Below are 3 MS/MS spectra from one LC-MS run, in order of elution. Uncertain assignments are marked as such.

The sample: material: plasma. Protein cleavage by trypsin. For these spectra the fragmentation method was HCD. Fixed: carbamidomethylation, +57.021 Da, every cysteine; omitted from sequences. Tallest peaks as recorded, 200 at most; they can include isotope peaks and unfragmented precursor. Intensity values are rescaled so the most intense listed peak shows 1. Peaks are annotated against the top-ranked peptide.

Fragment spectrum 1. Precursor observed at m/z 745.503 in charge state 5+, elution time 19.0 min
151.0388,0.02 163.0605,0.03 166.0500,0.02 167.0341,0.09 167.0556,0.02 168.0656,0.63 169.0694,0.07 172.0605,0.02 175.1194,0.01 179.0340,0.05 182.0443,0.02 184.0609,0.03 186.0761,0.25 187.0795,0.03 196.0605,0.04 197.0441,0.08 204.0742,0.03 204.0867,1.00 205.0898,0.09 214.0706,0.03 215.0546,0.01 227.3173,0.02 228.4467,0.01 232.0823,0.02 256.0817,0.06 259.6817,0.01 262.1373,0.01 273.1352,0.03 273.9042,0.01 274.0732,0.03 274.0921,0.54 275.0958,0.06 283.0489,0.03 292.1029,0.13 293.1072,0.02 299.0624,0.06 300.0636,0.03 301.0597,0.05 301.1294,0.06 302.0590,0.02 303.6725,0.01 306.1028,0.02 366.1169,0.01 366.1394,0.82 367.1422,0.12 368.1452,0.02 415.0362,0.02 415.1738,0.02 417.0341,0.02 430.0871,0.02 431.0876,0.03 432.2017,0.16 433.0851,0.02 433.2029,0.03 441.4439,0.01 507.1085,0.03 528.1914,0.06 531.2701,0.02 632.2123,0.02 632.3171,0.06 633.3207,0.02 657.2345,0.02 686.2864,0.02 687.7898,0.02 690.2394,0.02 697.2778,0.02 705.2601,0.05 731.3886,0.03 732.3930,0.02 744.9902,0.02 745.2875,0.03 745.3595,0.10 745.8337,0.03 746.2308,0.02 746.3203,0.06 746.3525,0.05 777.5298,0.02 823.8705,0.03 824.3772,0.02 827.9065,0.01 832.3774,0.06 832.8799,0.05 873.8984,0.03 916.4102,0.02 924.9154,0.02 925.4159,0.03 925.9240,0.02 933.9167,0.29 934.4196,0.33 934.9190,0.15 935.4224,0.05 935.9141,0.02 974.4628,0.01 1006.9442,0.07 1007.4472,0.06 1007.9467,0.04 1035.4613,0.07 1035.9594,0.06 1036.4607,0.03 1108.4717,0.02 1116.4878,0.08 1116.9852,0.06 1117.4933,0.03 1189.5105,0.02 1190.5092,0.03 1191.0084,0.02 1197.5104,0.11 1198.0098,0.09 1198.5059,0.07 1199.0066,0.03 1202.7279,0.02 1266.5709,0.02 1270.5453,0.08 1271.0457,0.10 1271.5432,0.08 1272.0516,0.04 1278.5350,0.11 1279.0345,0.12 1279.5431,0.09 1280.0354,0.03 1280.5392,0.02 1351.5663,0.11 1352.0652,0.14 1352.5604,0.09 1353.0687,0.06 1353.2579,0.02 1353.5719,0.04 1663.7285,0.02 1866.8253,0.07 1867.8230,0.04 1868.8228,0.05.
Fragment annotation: 175.1194 is y1 | 432.2017 is y3 | 531.2701 is y4 | 632.3171 is y5 | 731.3886 is y6 | 974.4628 is y8 | 301.1294 is b2 | 415.1738 is y3-NH3 | 273.1352 is a2 | 168.0656 is ox HexNAc-2H2O | 186.0761 is ox HexNAc-H2O | 204.0867 is ox HexNAc | 274.0921 is ox NeuAc-H2O | 292.1029 is ox NeuAc | 366.1394 is ox HexHexNAc | 528.1914 is ox Hex2HexNAc | 657.2345 is ox HexHexNAcNeuAc | 832.3774 is Y0²⁺ | 933.9167 is Y1²⁺ | 1006.9442 is Y1+Fuc²⁺ | 1035.4613 is Y2²⁺ | 1116.4878 is Y3²⁺ | 1197.5104 is Y4²⁺ | 1278.5350 is Y5²⁺ | 1866.8253 is Y1 | 169.0694 is ox HexNAc-2H2O M+1 | 187.0795 is ox HexNAc-H2O M+1 | 205.0898 is ox HexNAc M+1 | 275.0958 is ox NeuAc-H2O M+1 | 293.1072 is ox NeuAc M+1 | 367.1422 is ox HexHexNAc M+1 | 368.1452 is ox HexHexNAc M+2 | 433.2029 is y3 M+1 | 633.3207 is y5 M+1 | 732.3930 is y6 M+1 | 832.8799 is Y0²⁺ M+1 | 934.4196 is Y1²⁺ M+1 | 934.9190 is Y1²⁺ M+2 | 935.4224 is Y1²⁺ M+3 | 1007.4472 is Y1+Fuc²⁺ M+1 | 1007.9467 is Y1+Fuc²⁺ M+2 | 1035.9594 is Y2²⁺ M+1 | 1036.4607 is Y2²⁺ M+2 | 1116.9852 is Y3²⁺ M+1 | 1117.4933 is Y3²⁺ M+2 | 1198.0098 is Y4²⁺ M+1 | 1198.5059 is Y4²⁺ M+2 | 1199.0066 is Y4²⁺ M+3 | 1279.0345 is Y5²⁺ M+1 | 1279.5431 is Y5²⁺ M+2 | 1280.0354 is Y5²⁺ M+3 | 1867.8230 is Y1 M+1 | 1868.8228 is Y1 M+2
Suggested sequence: HYTN[Glycan:HexNAc4Hex5Fuc1NeuAc1]SSQDVTVPCR (good, 90%)

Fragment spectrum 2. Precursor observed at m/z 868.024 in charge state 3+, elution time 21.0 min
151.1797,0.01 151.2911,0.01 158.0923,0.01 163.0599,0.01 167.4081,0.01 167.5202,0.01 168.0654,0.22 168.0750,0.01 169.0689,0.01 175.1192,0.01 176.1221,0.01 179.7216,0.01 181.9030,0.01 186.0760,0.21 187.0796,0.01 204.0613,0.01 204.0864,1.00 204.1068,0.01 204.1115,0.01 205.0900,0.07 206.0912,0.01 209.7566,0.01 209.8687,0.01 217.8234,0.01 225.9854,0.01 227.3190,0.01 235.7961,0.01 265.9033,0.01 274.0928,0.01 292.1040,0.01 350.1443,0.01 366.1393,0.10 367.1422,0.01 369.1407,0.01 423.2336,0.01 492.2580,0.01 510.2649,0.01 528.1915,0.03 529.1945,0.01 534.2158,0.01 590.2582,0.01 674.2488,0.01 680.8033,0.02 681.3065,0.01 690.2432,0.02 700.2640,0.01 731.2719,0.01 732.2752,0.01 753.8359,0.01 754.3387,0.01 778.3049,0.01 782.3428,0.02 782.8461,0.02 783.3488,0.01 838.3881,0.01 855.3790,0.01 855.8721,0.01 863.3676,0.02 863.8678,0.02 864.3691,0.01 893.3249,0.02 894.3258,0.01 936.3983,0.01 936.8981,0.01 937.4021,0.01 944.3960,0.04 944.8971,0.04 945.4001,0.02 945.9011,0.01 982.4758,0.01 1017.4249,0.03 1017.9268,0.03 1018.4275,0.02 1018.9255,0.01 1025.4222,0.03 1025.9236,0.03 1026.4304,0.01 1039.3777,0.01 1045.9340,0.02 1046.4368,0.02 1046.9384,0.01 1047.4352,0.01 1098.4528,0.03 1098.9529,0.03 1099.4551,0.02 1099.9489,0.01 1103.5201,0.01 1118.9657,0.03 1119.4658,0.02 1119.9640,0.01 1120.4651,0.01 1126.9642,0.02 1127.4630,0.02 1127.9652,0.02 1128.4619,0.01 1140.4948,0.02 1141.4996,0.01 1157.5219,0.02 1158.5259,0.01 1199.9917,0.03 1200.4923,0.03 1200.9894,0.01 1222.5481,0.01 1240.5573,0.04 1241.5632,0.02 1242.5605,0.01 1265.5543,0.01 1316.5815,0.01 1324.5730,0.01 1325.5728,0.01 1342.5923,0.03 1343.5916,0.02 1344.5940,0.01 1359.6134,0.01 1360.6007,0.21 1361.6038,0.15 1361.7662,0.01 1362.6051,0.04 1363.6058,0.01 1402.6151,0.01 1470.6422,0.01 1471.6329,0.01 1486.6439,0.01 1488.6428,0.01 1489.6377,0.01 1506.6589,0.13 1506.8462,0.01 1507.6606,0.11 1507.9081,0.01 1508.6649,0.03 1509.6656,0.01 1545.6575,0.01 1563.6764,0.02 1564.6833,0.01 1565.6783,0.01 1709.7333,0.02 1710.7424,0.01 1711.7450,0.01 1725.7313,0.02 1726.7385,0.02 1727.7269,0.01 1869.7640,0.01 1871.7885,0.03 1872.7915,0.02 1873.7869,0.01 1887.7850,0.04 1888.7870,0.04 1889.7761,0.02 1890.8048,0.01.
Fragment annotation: no assignments
Suggested sequence: no reliable match

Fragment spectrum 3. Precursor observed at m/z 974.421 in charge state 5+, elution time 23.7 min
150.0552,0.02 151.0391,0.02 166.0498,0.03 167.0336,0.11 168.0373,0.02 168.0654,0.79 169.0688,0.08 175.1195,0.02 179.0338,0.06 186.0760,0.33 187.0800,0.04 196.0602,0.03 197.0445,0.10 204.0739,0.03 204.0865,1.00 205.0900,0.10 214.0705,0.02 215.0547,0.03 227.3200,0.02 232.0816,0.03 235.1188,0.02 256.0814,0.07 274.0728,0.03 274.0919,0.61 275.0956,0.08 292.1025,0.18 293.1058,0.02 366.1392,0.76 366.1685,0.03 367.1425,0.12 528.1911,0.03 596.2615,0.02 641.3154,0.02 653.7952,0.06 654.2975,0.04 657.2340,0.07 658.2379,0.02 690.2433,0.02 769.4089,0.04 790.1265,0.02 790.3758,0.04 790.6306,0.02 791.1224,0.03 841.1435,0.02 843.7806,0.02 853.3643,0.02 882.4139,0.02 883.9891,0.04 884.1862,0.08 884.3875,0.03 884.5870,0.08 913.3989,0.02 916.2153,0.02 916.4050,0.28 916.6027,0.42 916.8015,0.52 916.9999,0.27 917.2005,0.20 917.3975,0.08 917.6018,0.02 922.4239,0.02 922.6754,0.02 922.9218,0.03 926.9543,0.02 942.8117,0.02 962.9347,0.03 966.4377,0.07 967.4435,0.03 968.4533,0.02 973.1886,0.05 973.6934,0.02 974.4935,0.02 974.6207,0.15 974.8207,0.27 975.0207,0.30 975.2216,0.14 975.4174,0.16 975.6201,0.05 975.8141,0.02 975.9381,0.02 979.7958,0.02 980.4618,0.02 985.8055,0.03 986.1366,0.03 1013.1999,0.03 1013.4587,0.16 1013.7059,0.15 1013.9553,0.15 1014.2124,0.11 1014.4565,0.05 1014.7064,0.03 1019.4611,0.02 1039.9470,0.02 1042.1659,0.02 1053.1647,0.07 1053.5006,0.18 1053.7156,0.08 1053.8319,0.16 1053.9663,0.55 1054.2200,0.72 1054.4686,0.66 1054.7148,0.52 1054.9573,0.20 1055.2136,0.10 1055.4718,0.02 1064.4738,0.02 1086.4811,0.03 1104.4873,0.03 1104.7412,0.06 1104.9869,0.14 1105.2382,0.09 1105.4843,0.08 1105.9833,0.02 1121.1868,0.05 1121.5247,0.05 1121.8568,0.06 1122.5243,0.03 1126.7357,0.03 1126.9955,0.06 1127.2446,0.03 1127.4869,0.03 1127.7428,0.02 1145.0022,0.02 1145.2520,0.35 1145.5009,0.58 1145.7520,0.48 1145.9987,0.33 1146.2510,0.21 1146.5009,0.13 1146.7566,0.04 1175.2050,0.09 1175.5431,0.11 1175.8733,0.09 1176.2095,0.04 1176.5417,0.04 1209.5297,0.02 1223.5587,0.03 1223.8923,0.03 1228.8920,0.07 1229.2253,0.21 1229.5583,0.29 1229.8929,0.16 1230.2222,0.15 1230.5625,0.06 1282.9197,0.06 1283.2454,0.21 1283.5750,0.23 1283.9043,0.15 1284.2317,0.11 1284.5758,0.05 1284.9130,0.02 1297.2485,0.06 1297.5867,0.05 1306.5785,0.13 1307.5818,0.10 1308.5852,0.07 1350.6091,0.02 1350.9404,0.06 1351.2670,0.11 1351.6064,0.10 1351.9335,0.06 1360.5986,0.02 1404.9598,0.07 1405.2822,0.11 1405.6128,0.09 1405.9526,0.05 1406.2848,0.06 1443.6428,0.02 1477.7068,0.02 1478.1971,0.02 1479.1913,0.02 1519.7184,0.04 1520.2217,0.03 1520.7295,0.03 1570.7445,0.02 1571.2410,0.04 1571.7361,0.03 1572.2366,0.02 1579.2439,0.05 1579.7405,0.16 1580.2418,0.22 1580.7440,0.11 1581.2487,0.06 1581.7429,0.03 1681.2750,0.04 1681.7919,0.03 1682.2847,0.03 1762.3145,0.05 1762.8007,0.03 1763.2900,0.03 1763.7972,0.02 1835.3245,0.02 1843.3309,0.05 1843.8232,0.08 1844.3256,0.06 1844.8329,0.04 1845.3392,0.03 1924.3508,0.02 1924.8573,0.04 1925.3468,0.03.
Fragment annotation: 175.1195 is y1 | 596.2615 is y4 | 853.3643 is y6 | 966.4377 is y7 | 1209.5297 is y10 | 1306.5785 is y11 | 653.7952 is y11²⁺ | 1443.6428 is y12 | 980.4618 is y17²⁺ | 641.3154 is b5 | 769.4089 is b6 | 168.0654 is ox HexNAc-2H2O | 186.0760 is ox HexNAc-H2O | 204.0865 is ox HexNAc | 274.0919 is ox NeuAc-H2O | 292.1025 is ox NeuAc | 366.1392 is ox HexHexNAc | 528.1911 is ox Hex2HexNAc | 657.2340 is ox HexHexNAcNeuAc | 790.1265 is Y1⁴⁺ | 1053.1647 is Y1³⁺ | 1228.8920 is Y4³⁺ | 1282.9197 is Y5³⁺ | 1477.7068 is Y0²⁺ | 1579.2439 is Y1²⁺ | 169.0688 is ox HexNAc-2H2O M+1 | 187.0800 is ox HexNAc-H2O M+1 | 205.0900 is ox HexNAc M+1 | 275.0956 is ox NeuAc-H2O M+1 | 293.1058 is ox NeuAc M+1 | 367.1425 is ox HexHexNAc M+1 | 654.2975 is y11²⁺ M+1 | 658.2379 is ox HexHexNAcNeuAc M+1 | 790.3758 is Y1⁴⁺ M+1 | 790.6306 is Y1⁴⁺ M+2 | 967.4435 is y7 M+1 | 968.4533 is y7 M+2 | 1053.5006 is Y1³⁺ M+1 | 1053.8319 is Y1³⁺ M+2 | 1229.2253 is Y4³⁺ M+1 | 1229.5583 is Y4³⁺ M+2 | 1229.8929 is Y4³⁺ M+3 | 1283.2454 is Y5³⁺ M+1 | 1283.5750 is Y5³⁺ M+2 | 1283.9043 is Y5³⁺ M+3 | 1307.5818 is y11 M+1 | 1308.5852 is y11 M+2 | 1478.1971 is Y0²⁺ M+1 | 1579.7405 is Y1²⁺ M+1 | 1580.2418 is Y1²⁺ M+2 | 1580.7440 is Y1²⁺ M+3
Suggested sequence: SRYPHKPEINSTTHPGADLQENFCR with an N-glycan of composition HexNAc4Hex5NeuAc1 (+1913.677 Da) (unlocalised) (good, 90%)